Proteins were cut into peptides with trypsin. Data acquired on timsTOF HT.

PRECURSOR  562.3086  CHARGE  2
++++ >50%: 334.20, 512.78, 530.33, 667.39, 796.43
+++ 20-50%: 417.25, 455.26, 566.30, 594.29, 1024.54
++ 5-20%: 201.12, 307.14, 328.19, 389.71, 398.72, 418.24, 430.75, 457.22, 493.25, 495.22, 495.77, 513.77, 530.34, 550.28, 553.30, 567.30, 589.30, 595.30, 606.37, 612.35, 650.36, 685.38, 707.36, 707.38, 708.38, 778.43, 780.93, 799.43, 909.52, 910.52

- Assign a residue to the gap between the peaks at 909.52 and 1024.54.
  A residue mass of 115.03, that of aspartate (D), matches the observed gap of 115.02.

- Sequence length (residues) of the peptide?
  Its length is 9 residues.

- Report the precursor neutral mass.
  Multiplying (m/z − 1.00728) by 2 gives a neutral mass of 1122.603 Da.

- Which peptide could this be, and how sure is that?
  VDLEHIIER [0.99]

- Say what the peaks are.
  667.39 (y5), 796.43 (y6), 530.33 (y4), 512.78 (y8++), 334.20 (y5++), 455.26 (y7++), 1024.54 (y8), 417.25 (y3), 594.29 (b5), 553.30 (prec-H2O++), 909.52 (y7), 389.71 (y6-H2O++), 398.72 (y6++), 457.22 (b4), 328.19 (b3), 495.22 (internal DLEH), 650.36 (y5-NH3), 707.38 (b6), 778.43 (y6-H2O)

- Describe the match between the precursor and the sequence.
  m/z (calc) = 562.3089; error = -0.6 ppm.

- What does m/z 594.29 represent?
  The annotation at m/z 594.29 is b5, which stands for the first 5 residues (VDLEH), charge 1+.